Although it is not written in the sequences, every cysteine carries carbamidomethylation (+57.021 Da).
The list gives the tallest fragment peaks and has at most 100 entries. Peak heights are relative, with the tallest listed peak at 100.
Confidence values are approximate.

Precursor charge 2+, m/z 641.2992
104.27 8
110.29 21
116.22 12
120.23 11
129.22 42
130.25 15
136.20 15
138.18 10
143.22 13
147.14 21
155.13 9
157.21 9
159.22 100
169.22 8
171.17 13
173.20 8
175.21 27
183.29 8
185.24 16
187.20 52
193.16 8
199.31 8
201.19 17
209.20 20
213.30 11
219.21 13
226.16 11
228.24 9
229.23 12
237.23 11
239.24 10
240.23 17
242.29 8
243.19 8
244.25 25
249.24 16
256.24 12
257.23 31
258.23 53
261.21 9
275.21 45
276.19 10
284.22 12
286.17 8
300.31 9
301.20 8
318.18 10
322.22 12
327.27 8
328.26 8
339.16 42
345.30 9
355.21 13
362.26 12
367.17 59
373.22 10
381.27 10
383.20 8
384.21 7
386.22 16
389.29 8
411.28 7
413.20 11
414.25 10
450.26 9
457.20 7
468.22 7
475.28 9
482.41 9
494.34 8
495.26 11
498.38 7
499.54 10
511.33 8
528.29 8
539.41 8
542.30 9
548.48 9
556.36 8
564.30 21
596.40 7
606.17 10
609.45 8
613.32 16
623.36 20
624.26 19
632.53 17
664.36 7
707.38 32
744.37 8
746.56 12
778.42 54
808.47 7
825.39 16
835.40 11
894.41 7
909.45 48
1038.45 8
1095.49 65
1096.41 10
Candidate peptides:
  SVGEMAE[Methyl]NQFR [high, 90%]
Backbone bonds with an ion: 9 of 10; Precursor neutral mass: 1280.584 Da
Peak assignments:
120.23	Imm-F
159.22	a(2)+
169.22	b(2)-H2O+
175.21	y(1)+
187.20	b(2)+
226.16	b(3)-H2O+
244.25	b(3)+
322.22	y(2)+
345.30	a(4)+ or y(5)-H2O++
355.21	b(4)-H2O+
373.22	b(4)+
450.26	y(3)+
539.41	y(9)-H2O++
548.48	y(9)++
564.30	y(4)+
632.53	precursor-H2O++
707.38	y(5)+
778.42	y(6)+
909.45	y(7)+
1038.45	y(8)+
1095.49	y(9)+
1096.41	y(9)+ 13C

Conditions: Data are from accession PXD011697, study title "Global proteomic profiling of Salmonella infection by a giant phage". The biological source of the sample is Salmonella phage SPN3US. Digestion protease: trypsin. Spectra from Orbitrap Fusion Lumos. MS2 resolution: low (0.5 m/z tolerance).